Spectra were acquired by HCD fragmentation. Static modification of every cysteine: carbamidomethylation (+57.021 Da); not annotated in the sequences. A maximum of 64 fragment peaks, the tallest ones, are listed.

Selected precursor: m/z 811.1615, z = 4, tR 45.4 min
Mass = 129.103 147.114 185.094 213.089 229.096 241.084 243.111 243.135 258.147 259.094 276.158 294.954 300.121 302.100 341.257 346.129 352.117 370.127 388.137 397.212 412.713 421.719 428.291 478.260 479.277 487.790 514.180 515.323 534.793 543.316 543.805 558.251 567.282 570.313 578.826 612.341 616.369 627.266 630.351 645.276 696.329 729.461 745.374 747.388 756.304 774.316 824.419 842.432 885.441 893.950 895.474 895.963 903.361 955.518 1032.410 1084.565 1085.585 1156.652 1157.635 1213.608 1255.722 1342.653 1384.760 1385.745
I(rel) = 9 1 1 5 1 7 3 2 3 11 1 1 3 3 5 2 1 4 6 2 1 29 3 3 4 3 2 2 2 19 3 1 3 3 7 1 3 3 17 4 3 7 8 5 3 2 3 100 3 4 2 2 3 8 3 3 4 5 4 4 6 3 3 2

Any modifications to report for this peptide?
The answer is no.

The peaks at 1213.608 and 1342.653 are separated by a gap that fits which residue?
The observed gap, 129.045, agrees with the residue mass of glutamate (E), 129.043.

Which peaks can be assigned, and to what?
[(147.114, "y1 +K"), (276.158, "y2 +E"), (543.316, "y5 +PGI"), (630.351, "y6 +S"), (745.374, "y7 +D"), (842.432, "y8 +P"), (421.719, "y8(2+)"), (955.518, "y9 +I"), (478.260, "y9(2+)"), (1084.565, "y10 +E"), (1213.608, "y11 +E"), (1342.653, "y12 +E"), (341.257, "b3 +KVL"), (428.291, "b4 +S"), (515.323, "b5 +S"), (616.369, "b6 +T"), (729.461, "b7 +I"), (479.277, "b9(2+) +NN"), (1085.585, "b10 +Q"), (1156.652, "b11 +A"), (578.826, "b11(2+)"), (1255.722, "b12 +V"), (1384.760, "b13 +E"), (893.950, "b17(2+)"), (129.103, "y1-H2O"), (258.147, "y2-H2O"), (612.341, "y6-H2O"), (824.419, "y8-H2O"), (412.713, "y8-H2O(2+)"), (534.793, "b10-NH3(2+)"), (570.313, "b11-NH3(2+)"), (885.441, "b17-NH3(2+)"), (185.094, "internal SP"), (213.089, "internal PD"), (229.096, "internal NN"), (241.084, "internal EE-H2O"), (243.111, "internal NQ"), (243.135, "internal IE"), (259.094, "internal EE"), (300.121, "internal PDS"), (302.100, "internal DEG"), (346.129, "internal ETD"), (370.127, "internal EEE-H2O"), (388.137, "internal EEE"), (397.212, "internal PGIE"), (567.282, "internal PDSPGI")]

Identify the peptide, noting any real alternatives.
- KVLSSTINNQAVETDEGIEEEIPDSPGIEK [0.99]

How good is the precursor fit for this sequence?
Against the calculated m/z of 811.1544, the error is +8.7 ppm.